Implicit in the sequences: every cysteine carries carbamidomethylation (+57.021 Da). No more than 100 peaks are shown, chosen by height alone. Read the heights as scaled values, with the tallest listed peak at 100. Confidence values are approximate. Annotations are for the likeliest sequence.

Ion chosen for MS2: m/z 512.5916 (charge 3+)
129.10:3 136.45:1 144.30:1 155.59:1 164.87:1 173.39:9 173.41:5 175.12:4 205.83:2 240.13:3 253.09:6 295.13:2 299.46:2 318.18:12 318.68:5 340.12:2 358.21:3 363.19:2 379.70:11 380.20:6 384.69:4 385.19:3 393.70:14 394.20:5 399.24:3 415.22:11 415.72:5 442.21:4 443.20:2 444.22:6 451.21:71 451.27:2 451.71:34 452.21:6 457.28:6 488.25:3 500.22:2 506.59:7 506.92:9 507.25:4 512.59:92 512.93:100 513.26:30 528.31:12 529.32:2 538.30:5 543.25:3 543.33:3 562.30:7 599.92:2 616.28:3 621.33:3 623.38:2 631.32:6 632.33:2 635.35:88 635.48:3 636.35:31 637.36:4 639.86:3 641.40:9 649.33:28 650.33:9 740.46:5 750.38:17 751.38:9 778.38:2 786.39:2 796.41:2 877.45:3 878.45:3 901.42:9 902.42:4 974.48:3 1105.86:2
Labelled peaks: 175.12 -> y1; 451.27 -> y3; 538.30 -> y4; 635.35 -> y5; 318.18 -> y5++; 750.38 -> y6; 444.22 -> y7++; 974.48 -> y8; 399.24 -> b3; 562.30 -> b4; 649.33 -> b5; 786.39 -> b6; 393.70 -> b6++; 901.42 -> b7; 451.21 -> b7++; 543.25 -> b9++; 631.32 -> b5-H2O; 384.69 -> b6-H2O++; 442.21 -> b7-H2O++; 506.59 -> p-H2O+++; 506.92 -> p-NH3+++; 512.59 -> p+++; 253.09 -> internal HD; 340.12 -> internal SHD; 318.68 -> y5++ iso1; 385.19 -> b6-H2O++ iso1; 394.20 -> b6++ iso1; 451.71 -> b7++ iso1; 452.21 -> b7++ iso2; 507.25 -> p-NH3+++ iso1; 512.93 -> p+++ iso1; 513.26 -> p+++ iso2; 632.33 -> b5-H2O iso1; 636.35 -> y5 iso1; 637.36 -> y5 iso2; 650.33 -> b5 iso1; 751.38 -> y6 iso1; 902.42 -> b7 iso1
Likeliest peptide: REIYSHDPSYIR [high, 99%]
Chemical formula: C68H102N20O21 | Matched intensity: 83% | Backbone bonds with an ion: 8 of 11 | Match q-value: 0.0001 | Protein match: Leucine--tRNA ligase (leuS, A0A0D8FV22) | Neutral mass: 1534.753 Da | Order not fixed by the main ion series: R1-I3, Y10-I11
Probable co-eluting peptide: EKPQQGQVLAVGPGK (3+), giving 358.21 -> y4; 457.28 -> y5; 528.31 -> y6; 641.40 -> y7; 740.46 -> y8

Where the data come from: Species sampled: Ferrimicrobium acidiphilum DSM 19497. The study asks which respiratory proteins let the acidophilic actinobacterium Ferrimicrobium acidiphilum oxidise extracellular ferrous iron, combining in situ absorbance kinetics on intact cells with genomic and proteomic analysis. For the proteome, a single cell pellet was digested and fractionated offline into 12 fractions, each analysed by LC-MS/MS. The digest was prepared with trypsin. MS2 spectra: HCD, acquired on Orbitrap Fusion.